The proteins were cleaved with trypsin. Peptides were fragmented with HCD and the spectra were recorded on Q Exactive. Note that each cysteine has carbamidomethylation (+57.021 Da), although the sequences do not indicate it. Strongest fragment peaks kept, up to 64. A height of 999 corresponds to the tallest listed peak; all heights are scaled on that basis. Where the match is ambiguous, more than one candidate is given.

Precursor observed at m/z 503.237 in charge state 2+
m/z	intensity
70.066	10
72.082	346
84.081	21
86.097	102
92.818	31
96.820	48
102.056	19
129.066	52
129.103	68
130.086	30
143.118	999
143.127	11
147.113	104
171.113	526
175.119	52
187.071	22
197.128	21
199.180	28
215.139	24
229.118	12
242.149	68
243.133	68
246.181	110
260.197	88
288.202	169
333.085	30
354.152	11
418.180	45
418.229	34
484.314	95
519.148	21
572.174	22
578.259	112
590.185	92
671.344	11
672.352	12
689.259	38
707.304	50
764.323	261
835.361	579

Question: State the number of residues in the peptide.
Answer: 10 residues.

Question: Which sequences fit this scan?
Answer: AVAGECGDVK
Reliability: 99%

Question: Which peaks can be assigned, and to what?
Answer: 143.118 a2, 835.361 y8, 171.113 b2, 72.082 imm V, 764.323 y7, 578.259 y5, 246.181 y2, 147.113 y1, 242.149 b3, 129.103 y1-H2O, 129.066 int AG, 707.304 y6, 418.180 y8^2, 418.229 y4, 130.086 y1-NH3, 333.085 int CGD, 187.071 int GE, 84.081 imm K-NH3, 102.056 imm E, 354.152 y6^2